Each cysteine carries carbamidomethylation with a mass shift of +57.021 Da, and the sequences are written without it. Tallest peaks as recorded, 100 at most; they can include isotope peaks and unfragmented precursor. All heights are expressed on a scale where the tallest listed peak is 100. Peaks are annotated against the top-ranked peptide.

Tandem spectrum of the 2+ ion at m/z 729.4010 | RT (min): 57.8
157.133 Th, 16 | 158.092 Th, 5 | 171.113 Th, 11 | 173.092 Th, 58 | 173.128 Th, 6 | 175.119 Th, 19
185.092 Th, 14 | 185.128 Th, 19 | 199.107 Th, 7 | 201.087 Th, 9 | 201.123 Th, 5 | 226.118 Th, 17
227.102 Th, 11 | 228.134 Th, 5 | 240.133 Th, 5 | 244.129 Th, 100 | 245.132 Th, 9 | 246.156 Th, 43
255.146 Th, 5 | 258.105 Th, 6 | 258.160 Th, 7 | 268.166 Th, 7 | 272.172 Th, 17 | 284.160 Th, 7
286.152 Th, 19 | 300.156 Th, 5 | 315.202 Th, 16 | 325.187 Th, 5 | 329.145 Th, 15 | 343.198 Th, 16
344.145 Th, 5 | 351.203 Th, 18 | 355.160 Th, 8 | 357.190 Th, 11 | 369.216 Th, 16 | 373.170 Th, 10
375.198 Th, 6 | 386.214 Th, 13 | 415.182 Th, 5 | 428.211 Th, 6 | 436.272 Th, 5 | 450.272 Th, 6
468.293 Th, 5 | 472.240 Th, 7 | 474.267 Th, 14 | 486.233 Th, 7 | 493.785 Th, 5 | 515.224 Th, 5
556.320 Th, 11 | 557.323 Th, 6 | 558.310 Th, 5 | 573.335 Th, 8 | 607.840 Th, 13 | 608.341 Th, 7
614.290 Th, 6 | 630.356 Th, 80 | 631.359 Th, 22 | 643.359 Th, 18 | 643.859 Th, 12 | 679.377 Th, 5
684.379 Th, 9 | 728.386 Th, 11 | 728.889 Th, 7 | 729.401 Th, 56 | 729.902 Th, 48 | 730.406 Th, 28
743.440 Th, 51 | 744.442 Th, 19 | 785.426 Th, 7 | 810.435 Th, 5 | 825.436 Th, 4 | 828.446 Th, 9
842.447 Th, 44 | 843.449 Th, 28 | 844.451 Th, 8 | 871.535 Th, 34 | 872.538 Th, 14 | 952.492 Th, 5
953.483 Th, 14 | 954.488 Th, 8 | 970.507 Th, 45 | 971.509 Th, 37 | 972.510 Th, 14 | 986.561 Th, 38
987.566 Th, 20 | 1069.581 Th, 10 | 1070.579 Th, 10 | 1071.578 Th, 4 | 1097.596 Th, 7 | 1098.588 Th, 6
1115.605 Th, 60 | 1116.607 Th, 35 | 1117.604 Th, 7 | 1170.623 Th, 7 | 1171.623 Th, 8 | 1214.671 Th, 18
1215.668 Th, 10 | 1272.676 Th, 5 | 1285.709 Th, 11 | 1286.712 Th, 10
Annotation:
ion	m/z
y1 +R	175.119
y2 +A	246.156
y3 +E	375.198
y4 +V	474.267
y5 +V	573.335
y6 +G	630.356
y7 +I	743.440
y8 +K	871.535
y8(2+)	436.272
y9 +D	986.561
y9(2+)	493.785
y10 +E	1115.605
y10(2+)	558.310
y11 +V	1214.671
y11(2+)	607.840
y12 +A	1285.709
y12(2+)	643.359
b2 +TA	173.092
b3 +A	244.129
b4 +V	343.198
b5 +E	472.240
b8 +DKI	828.446
y1-NH3	158.092
y3-H2O	357.190
y10-H2O	1097.596
b3-H2O	226.118
b4-H2O	325.187
b8-H2O	810.435
a4	315.202
prec(2+)	729.401
int AV	171.113
int EA	201.087
int AVE	300.156
int VED	344.145
int EDK-H2O	355.160
int EDK	373.170
int AVED	415.182
b3 isotope	245.132
y11(2+) isotope	608.341
y6 isotope	631.359
y12(2+) isotope	643.859
prec(2+) isotope	729.902
prec(2+) 2nd isotope	730.406
y7 isotope	744.442
y8 isotope	872.538
y9 isotope	987.566
y10 isotope	1116.607
y10 2nd isotope	1117.604
y11 isotope	1215.668
y12 isotope	1286.712
Rank 1: TAAVEDKIGVVEAR (confident, 99%)
PTMs: none; Formula: C62H108N18O22; Theoretical neutral mass: 1456.7886 Da; Error: -0.8 ppm; Intensity explained: 65%; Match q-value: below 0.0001; Protein: Cell division protein ZapA (SPO1867, Q5LSA1); Residues: 63-76; Protein's organism: Ruegeria pomeroyi
Apparently also in the isolation window: ALTTVQGTQGINPR/2 at m/z 728.40, with b2 185.128, y2 272.172, y3 386.214, y5 556.320, y6 684.379, y7 785.426, y8 842.447, y9 970.507, y10 1069.581, b11 1070.579, y11 1170.623

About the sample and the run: Organisms in this study: Alteromonas macleodii and Ruegeria pomeroyi DSS-3. The sample: strain: DSS-3; material: cells; medium: glucose + acetate. The proteins had been digested by trypsin. Spectra were acquired on Orbitrap Fusion.